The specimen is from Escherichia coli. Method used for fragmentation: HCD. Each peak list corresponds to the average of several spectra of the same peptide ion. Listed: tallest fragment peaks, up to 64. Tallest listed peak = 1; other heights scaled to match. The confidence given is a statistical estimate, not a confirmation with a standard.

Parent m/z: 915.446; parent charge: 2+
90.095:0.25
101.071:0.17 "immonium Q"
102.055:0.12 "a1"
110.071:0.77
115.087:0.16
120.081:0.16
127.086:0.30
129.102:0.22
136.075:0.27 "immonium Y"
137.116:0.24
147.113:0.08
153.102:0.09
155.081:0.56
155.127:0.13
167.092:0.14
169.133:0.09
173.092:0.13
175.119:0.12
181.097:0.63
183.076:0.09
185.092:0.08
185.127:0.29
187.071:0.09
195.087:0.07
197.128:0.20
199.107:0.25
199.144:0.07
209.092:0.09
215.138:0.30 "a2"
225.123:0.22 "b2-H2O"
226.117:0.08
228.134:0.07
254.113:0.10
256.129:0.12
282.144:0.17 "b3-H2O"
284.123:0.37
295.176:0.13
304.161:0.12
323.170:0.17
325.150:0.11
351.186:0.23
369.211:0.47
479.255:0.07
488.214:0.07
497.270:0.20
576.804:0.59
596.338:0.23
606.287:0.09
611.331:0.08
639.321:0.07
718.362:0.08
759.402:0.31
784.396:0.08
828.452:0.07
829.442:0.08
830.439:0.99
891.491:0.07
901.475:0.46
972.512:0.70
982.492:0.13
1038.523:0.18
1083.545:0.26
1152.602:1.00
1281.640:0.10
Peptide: ELGPEPM(cam)AAAYVQPSR(cam) [low, 55%]